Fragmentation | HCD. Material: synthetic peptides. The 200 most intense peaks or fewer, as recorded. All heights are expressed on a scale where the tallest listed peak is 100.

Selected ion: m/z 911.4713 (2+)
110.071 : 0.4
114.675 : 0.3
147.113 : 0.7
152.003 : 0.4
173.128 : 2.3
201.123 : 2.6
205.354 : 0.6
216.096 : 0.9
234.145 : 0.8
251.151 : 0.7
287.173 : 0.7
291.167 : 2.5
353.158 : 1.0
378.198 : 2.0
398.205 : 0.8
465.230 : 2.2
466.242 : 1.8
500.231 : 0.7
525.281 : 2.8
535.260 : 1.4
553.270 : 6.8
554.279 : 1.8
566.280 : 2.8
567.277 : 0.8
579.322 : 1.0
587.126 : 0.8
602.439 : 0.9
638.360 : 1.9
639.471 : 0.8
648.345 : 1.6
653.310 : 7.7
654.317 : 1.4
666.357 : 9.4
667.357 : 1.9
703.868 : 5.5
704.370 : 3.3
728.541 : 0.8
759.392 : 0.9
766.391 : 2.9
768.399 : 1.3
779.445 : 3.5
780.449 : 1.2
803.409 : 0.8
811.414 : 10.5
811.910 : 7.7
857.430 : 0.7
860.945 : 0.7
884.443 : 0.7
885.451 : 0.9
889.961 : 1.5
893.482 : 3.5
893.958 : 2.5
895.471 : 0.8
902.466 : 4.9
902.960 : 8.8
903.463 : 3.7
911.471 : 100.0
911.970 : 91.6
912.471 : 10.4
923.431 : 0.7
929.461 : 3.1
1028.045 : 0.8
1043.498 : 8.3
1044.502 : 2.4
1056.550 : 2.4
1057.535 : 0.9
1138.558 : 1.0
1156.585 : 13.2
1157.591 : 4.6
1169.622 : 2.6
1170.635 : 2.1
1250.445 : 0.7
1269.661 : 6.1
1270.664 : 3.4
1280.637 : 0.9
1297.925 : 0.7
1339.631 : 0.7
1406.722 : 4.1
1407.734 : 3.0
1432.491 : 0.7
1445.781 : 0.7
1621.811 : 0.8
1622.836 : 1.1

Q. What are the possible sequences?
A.
1) TVSQHIINYISTSSGSK, probability 0.99

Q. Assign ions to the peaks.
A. 110.071 imm. H; 147.113 y1; 173.128 a2; 201.123 b2; 216.096 int(SQ); 234.145 y2; 251.151 int(HI); 291.167 y3; 353.158 int(SQH); 378.198 y4; 398.205 b4-18; 465.230 y5; 466.242 int(SQHI); 525.281 a5; 535.260 b5-18; 553.270 b5; 554.279 b5 isotope; 566.280 y6; 638.360 a6; 648.345 b6-18; 653.310 y7; 654.317 y7 isotope; 666.357 b6; 667.357 b6 isotope; 703.868 y13^2+; 704.370 y13^2+ isotope; 759.392 y14-17^2+; 766.391 y8; 779.445 b7; 780.449 b7 isotope; 811.414 y15^2+; 811.910 y15^2+ isotope; 860.945 y16^2+; 893.482 b8; 902.466 p-18^2+; 902.960 p-17^2+; 903.463 p-17^2+ isotope; 911.471 p^2+; 911.970 p^2+ isotope; 912.471 p^2+ 2nd isotope; 929.461 y9; 1043.498 y10; 1044.502 y10 isotope; 1056.550 b9; 1138.558 y11-18; 1156.585 y11; 1157.591 y11 isotope; 1169.622 b10; 1170.635 b10 isotope; 1269.661 y12; 1270.664 y12 isotope; 1406.722 y13; 1407.734 y13 isotope; 1621.811 y15